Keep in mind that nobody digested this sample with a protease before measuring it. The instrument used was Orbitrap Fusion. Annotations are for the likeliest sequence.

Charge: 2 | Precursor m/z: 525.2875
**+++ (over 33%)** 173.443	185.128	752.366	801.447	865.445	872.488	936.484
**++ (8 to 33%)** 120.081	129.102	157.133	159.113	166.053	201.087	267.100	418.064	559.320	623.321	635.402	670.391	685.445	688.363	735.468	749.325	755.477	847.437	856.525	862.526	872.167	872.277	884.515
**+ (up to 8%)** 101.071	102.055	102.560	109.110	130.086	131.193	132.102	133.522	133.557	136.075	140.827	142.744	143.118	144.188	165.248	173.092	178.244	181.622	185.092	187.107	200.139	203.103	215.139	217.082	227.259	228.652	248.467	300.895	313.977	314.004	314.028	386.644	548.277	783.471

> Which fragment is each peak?
E immonium: 102.055
a2: 157.133
y1: 166.053
b2: 185.128
y2-CH4SO: 203.103
LT internal: 215.139
y2: 267.100
y5-CH4SO: 559.320
y5: 623.321
b6: 670.391
y6-CH4SO: 688.363
y6: 752.366
a7: 755.477
b7: 783.471
y7-CH4SO: 801.447
y7-H2O: 847.437
a8: 856.525
y7: 865.445
y8-CH4SO: 872.488
b8: 884.515
y8: 936.484

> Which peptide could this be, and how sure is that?
IALERSLTM(ox) (0.99)

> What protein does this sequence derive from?
Sphingosine 1-phosphate receptor 5 (S1PR5, Q9H228), residues 129 to 137.

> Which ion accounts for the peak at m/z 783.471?
Peak at m/z 783.471, assigned b7: the first 7 residues (IALERSL), charge 1+.

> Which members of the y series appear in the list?
y1, y2, y5, y6, y7 and y8.